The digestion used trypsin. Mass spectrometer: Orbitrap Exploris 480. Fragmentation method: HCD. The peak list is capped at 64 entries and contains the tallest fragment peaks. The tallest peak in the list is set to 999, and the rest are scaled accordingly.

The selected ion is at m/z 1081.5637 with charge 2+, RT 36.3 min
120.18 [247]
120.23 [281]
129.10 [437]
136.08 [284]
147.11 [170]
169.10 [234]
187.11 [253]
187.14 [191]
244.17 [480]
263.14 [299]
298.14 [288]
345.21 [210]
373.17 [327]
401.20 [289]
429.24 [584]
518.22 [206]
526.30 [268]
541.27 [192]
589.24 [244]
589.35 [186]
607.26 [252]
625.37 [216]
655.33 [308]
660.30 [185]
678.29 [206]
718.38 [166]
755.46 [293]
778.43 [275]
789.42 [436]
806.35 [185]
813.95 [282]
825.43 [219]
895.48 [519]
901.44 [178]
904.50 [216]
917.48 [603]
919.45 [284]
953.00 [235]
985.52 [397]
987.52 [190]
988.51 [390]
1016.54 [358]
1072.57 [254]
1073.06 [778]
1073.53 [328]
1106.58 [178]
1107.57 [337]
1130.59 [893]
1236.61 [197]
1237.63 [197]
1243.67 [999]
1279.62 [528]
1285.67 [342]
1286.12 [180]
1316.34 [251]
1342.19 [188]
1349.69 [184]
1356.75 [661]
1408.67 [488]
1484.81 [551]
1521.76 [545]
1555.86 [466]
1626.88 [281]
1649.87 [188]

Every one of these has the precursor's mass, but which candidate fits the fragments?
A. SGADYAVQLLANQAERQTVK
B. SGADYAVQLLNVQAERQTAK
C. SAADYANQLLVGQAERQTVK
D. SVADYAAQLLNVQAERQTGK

D = SVADYAAQLLNVQAERQTGK.

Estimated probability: 99%
Annotation:
129.10	y1-H2O
136.08	Y immonium
147.11	y1
169.10	b2-H2O
187.11	b2
373.17	b4
518.22	b5-H2O
589.35	y5
607.26	b6
660.30	b7-H2O
718.38	y6
778.43	y14²⁺
789.42	y7
813.95	y15²⁺
895.48	y16²⁺
901.44	b9-H2O
917.48	y8
919.45	b9
953.00	y17²⁺
988.51	y18²⁺
1016.54	y9
1072.57	parent-H2O²⁺
1073.06	parent-NH3²⁺
1130.59	y10
1243.67	y11
1356.75	y12
1484.81	y13
1555.86	y14
1626.88	y15
Likely co-fragmented peptide: AIDTLKLEGDEATGAQIVYR [z=2] - b4 401.20, b7 755.46, y10 1107.57, y12 1279.62, y13 1408.67, y14 1521.76